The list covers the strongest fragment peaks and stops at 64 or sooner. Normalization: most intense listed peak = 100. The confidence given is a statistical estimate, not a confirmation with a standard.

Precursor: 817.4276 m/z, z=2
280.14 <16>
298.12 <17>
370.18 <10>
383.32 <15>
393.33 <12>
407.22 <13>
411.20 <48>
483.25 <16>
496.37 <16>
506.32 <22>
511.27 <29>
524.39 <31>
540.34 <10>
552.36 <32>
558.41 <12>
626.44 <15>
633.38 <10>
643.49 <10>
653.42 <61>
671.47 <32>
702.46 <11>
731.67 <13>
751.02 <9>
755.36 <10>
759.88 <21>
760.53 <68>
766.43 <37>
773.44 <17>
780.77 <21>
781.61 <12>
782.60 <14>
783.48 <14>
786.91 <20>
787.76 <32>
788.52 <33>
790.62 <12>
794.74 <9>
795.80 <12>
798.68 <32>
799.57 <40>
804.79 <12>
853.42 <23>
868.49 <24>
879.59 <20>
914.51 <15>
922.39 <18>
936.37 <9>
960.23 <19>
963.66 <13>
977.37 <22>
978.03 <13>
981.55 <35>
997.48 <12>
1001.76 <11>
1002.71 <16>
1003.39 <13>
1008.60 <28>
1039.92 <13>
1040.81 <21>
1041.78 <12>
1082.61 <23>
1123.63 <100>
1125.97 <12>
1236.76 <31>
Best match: GGPWLDELITYIEK (prob. 0.99)
Molecular formula: C77H116N16O23
Theoretical neutral mass: 1632.8399 Da
Error: +0.4 ppm
Matched intensity: 39%
Bond coverage: 8 of 13
Order taken from the database: P3-W4, Y11-K14
Labelled peaks:
1123.63,y_9
760.53,y_12++
653.42,y_5
766.43,y_6
981.55,b_9
552.36,y_4
1236.76,y_10
511.27,b_5
1008.60,y_8
868.49,b_8
1082.61,b_10
879.59,y_7
483.25,a_5
626.44,b_6
755.36,b_7
370.18,a_4

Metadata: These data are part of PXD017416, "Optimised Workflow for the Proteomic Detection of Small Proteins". The biological source of the sample is Bacillus subtilis subsp. subtilis str. 168. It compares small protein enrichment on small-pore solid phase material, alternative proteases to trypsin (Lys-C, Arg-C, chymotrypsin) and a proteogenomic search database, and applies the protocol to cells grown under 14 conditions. Peptides were produced with trypsin as the protease. Fragmentation = CID. Low-resolution MS/MS; allow 0.5 m/z on fragment masses.